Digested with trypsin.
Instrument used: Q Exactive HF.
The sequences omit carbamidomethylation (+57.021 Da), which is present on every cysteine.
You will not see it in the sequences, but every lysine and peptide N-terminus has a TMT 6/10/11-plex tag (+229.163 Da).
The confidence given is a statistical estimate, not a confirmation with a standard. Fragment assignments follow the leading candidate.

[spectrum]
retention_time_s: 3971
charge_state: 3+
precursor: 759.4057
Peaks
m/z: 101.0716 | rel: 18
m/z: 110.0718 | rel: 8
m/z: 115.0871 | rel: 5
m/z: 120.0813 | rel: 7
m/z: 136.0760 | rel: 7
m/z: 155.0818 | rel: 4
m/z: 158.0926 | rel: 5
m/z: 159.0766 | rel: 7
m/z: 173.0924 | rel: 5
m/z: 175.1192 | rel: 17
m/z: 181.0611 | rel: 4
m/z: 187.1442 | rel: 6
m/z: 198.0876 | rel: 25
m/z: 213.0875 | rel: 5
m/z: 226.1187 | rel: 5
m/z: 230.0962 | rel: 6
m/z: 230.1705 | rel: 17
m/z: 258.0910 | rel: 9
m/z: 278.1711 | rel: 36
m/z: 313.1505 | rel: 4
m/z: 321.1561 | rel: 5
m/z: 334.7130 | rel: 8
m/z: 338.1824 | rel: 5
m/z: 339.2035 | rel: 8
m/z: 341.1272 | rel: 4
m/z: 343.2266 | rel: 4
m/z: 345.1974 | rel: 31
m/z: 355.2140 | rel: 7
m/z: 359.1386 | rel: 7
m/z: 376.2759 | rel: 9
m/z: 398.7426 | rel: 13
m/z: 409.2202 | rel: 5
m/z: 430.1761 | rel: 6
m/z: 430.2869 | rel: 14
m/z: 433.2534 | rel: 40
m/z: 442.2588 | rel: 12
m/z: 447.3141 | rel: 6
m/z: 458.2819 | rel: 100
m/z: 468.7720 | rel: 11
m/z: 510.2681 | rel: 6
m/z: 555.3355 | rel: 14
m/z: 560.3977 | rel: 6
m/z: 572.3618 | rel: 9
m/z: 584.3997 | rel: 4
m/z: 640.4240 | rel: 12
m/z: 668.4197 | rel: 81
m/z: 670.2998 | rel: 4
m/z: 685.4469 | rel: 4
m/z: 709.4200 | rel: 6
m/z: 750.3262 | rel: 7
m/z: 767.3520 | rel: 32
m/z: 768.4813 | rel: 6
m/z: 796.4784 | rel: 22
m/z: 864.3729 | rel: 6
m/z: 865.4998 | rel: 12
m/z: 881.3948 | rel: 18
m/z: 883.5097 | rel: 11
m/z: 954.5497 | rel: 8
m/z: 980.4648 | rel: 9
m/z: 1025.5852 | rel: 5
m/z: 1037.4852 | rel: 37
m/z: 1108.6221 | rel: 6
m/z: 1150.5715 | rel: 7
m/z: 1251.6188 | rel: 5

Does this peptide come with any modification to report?
No, there is none to report.

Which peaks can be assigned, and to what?
175.12: y1 +R | 338.18: y2 +Y | 409.22: y3 +A | 510.27: y4 +T | 670.30: y5 +C | 767.35: y6 +P | 881.39: y7 +N | 980.46: y8 +V | 1037.49: y9 +G | 1150.57: y10 +L | 1251.62: y11 +T | 345.20: b1 +D | 458.28: b2 +I | 555.34: b3 +P | 668.42: b4 +L | 796.48: b5 +Q | 883.51: b6 +S | 954.55: b7 +A | 1025.59: b8 +A | 158.09: y1-NH3 | 321.16: y2-NH3 | 750.33: y6-NH3 | 864.37: y7-NH3 | 865.50: b6-H2O | 1108.62: b9-H2O | 430.29: a2 | 640.42: a4 | 768.48: a5 | 155.08: int. AT-H2O | 159.08: int. SA | 173.09: int. AT | 230.10: int. PC-CO | 258.09: int. PC | 339.20: int. PLQ | 341.13: int. PCT-H2O | 359.14: int. PCT | 430.18: int. PCTA | 101.07: imm(Q) | 136.08: imm(Y) | 230.17: intact tag

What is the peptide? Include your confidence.
DIPLQSAATLGVNPCTAYR, almost certain